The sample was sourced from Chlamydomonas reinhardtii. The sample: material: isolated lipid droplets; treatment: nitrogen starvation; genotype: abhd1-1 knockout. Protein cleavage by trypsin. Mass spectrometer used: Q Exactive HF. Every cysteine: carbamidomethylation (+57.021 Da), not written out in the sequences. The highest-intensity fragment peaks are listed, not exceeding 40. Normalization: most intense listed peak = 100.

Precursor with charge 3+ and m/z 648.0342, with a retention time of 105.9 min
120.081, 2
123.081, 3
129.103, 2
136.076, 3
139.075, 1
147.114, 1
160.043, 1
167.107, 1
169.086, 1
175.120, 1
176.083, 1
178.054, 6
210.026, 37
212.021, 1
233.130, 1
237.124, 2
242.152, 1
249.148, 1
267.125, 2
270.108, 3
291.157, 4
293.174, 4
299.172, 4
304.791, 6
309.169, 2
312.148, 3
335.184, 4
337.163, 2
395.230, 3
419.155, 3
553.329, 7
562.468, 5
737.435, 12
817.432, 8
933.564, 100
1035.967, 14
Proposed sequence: QGLLQPGDVTPVALHGALR, 0.90
Molecular formula: C86H144N26O25
Precursor mass error: +0.6 ppm
Bonds covered: 3 of 18
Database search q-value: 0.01
From protein: Alkyl transferase (CHLRE_06g263289v5, A0A2K3DMU4)
Position in protein: 187-205
Species: Chlamydomonas reinhardtii
Residues the ladder does not order: Q1-L3, L4-T10, P11-L18
Matched peaks: {"y1+": 175.120, "int LQ": 242.152, "int PGD": 270.108, "b3+": 299.172, "b4-NH3+": 395.230, "y9+": 933.564}